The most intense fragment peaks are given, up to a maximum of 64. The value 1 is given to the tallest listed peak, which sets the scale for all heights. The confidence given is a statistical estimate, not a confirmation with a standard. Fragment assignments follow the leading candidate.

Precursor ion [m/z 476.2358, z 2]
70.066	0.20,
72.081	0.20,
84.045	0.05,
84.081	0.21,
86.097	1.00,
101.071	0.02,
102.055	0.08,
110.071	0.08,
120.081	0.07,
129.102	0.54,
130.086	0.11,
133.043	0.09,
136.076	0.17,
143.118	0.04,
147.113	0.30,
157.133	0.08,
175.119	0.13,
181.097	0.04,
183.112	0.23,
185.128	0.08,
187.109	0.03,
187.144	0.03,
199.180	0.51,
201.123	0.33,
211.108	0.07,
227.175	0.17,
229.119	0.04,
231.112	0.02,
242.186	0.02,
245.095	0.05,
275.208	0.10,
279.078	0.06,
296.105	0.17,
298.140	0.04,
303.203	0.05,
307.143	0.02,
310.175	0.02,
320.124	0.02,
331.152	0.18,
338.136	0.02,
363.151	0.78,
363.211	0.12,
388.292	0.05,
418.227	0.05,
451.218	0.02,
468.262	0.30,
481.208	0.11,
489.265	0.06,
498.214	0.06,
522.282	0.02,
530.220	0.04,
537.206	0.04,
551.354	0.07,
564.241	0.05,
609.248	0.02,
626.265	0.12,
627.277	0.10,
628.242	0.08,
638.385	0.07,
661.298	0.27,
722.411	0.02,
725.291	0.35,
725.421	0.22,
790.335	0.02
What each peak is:
y1	147.11
y2	307.14
y4	481.21
y5	628.24
y6	725.29
y6(2+)	363.15
b2	227.18
y1-H2O	129.10
y1-NH3	130.09
y5-CH4SO	564.24
y6-CH4SO	661.30
y6-CH4SO(2+)	331.15
a2	199.18
internal PM(+15.99)	245.10
P immonium	70.07
K-NH3 immonium	84.08
L/I immonium	86.10
C(cam) immonium	133.04
Peptide candidates:
1. ILPM(+15.99)SSC(+57.02)K | 0.99
Mods: oxidation on M4 and carbamidomethylation on C7
Formula: C39H70N10O13S2
Monoisotopic mass: 950.4565 Da
Mass error: +0.5 ppm
Intensity explained: 58%
Source protein: Uncharacterized protein (100115831, A0A7M7H1W5)
Location: 146-153
Organism: Nasonia vitripennis

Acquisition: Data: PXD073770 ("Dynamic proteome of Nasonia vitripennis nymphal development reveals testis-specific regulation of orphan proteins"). Material from Nasonia vitripennis was analysed. The proteins underwent trypsin digestion. Acquisition was done on Q Exactive HF.